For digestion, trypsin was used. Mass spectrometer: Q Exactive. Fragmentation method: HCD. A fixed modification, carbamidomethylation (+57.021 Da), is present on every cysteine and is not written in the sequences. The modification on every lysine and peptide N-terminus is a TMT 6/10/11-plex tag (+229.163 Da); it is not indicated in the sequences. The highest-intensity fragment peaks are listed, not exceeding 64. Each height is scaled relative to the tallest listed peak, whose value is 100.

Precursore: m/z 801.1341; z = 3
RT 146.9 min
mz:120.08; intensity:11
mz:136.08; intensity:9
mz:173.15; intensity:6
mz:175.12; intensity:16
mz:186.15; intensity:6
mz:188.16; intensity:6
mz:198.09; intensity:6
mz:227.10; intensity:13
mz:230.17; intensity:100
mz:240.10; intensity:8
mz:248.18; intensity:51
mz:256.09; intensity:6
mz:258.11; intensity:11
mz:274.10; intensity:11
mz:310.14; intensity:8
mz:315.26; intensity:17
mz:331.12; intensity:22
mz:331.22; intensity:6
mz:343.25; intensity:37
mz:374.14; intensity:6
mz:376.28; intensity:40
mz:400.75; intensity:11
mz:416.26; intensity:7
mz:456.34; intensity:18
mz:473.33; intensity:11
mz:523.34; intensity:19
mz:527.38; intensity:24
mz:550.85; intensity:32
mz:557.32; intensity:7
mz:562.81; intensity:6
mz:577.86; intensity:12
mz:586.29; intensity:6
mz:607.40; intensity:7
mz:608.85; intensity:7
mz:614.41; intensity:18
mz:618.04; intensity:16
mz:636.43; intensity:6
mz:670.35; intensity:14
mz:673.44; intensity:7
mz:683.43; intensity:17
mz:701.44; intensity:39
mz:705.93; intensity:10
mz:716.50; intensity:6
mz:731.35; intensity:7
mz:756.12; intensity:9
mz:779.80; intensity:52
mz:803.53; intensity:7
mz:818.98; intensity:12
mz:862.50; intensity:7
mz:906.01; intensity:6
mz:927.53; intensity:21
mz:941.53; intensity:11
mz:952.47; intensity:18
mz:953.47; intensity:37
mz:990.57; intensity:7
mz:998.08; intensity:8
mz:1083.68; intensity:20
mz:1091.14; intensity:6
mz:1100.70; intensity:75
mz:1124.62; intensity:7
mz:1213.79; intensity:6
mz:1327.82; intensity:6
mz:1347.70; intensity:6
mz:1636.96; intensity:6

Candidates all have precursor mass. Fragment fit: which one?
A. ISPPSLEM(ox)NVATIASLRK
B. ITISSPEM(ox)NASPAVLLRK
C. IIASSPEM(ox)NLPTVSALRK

IIASSPEM(ox)NLPTVSALRK, listed as C.

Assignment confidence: firm, 99%
Annotation:
- 230.17: tag ion
- 315.26: a1
- 343.25: b1
- 374.14: int PEM(ox)
- 376.28: y1
- 456.34: b2
- 527.38: b3
- 550.85: y8²⁺
- 607.40: y9²⁺
- 614.41: b4
- 673.44: a5
- 683.43: b5-H2O
- 701.44: b5
- 716.50: y4
- 779.80: prec-CH4SO³⁺
- 803.53: y5
- 927.53: b7
- 1083.68: y8-NH3
- 1100.70: y8
- 1124.62: b9-CH4SO
- 1213.79: y9
- 1327.82: y10
- 1636.96: y13-CH4SO